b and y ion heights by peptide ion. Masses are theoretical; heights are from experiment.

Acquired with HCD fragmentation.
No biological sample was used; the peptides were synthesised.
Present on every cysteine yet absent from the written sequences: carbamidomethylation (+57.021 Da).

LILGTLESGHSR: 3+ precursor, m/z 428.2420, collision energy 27
<pre>
175.119 ... 0.21 "y(1)"
227.175 ... 0.40 "b(2)"
262.151 ... 0.06 "y(2)"
272.135 ... 0.03 "y(5)++"
336.657 ... 0.03 "y(6)++"
393.199 ... 0.16 "y(7)++"
399.210 ... 0.05 "y(3)"
443.723 ... 0.23 "y(8)++"
456.231 ... 0.14 "y(4)"
472.233 ... 0.60 "y(9)++"
528.775 ... 1.00 "y(10)++"
543.263 ... 0.42 "y(5)"
585.317 ... 0.13 "y(11)++"
672.306 ... 0.36 "y(6)"
785.390 ... 0.17 "y(7)"
886.438 ... 0.06 "y(8)"
943.459 ... 0.10 "y(9)"
</pre>

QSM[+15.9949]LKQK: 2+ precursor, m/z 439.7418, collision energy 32
<pre>
147.113 ... 1.00 "y(1)"
216.098 ... 0.15 "b(2)"
275.171 ... 0.33 "y(2)"
403.266 ... 0.33 "y(3)"
516.350 ... 0.29 "y(4)"
604.312 ... 0.05 "b(5)"
732.371 ... 0.08 "b(6)"
750.418 ... 0.18 "y(6)"
</pre>

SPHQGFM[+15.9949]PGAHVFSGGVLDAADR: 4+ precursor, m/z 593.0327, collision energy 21
<pre>
175.119 ... 0.04 "y(1)"
185.092 ... 0.01 "b(2)"
216.614 ... 0.01 "y(4)++"
274.127 ... 0.06 "y(5)++"
290.146 ... 0.04 "y(2)"
330.669 ... 0.35 "y(6)++"
361.183 ... 0.21 "y(3)"
380.203 ... 0.01 "y(7)++"
401.171 ... 0.03 "b(7)++"
408.714 ... 0.01 "y(8)++"
432.220 ... 0.35 "y(4)"
450.210 ... 0.01 "b(4)"
518.570 ... 0.01 "b(15)+++"
537.577 ... 0.05 "b(16)+++"
547.247 ... 1.00 "y(5)"
554.275 ... 0.01 "y(11)++"
570.600 ... 0.02 "b(17)+++"
582.256 ... 0.01 "b(11)++"
608.295 ... 0.02 "b(18)+++"
631.790 ... 0.01 "b(12)++"
646.637 ... 0.02 "b(19)+++"
654.299 ... 0.01 "b(6)"
660.331 ... 0.35 "y(6)"
670.316 ... 0.01 "b(20)+++"
705.325 ... 0.02 "b(13)++"
736.368 ... 0.01 "y(15)++"
748.841 ... 0.01 "b(14)++"
759.400 ... 0.01 "y(7)"
777.351 ... 0.03 "b(15)++"
784.894 ... 0.04 "y(16)++"
801.335 ... 0.01 "b(7)"
805.862 ... 0.46 "b(16)++"
855.396 ... 0.71 "b(17)++"
911.938 ... 0.02 "b(18)++"
969.452 ... 0.01 "b(19)++"
</pre>

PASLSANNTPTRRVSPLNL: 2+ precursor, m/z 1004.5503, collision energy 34
<pre>
169.097 ... 0.65 "b(2)"
246.145 ... 0.22 "y(2)"
256.129 ... 1.00 "b(3)"
369.213 ... 0.22 "b(4)"
456.282 ... 0.27 "y(4)"
543.314 ... 0.13 "y(5)"
627.370 ... 0.08 "y(11)++"
683.863 ... 0.28 "b(13)++"
733.397 ... 0.12 "b(14)++"
776.913 ... 0.26 "b(15)++"
776.931 ... 0.26 "y(14)++"
798.483 ... 0.17 "y(7)"
856.416 ... 0.13 "b(9)"
939.003 ... 0.47 "b(18)++"
1465.787 ... 0.14 "b(14)"
</pre>

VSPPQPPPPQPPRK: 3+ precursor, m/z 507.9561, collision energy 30
<pre>
147.113 ... 0.03 "y(1)"
187.108 ... 0.06 "b(2)"
249.163 ... 0.14 "y(4)++"
361.719 ... 0.05 "y(6)++"
381.213 ... 0.01 "b(4)"
400.267 ... 0.06 "y(3)"
410.245 ... 0.17 "y(7)++"
458.772 ... 0.14 "y(8)++"
497.319 ... 1.00 "y(4)"
507.298 ... 0.62 "y(9)++"
509.272 ... 0.03 "b(5)"
606.325 ... 0.02 "b(6)"
619.854 ... 0.04 "y(11)++"
625.378 ... 0.11 "y(5)"
668.380 ... 0.31 "y(12)++"
703.377 ... 0.01 "b(7)"
722.431 ... 0.34 "y(6)"
819.484 ... 0.11 "y(7)"
916.536 ... 0.07 "y(8)"
1013.589 ... 0.14 "y(9)"
</pre>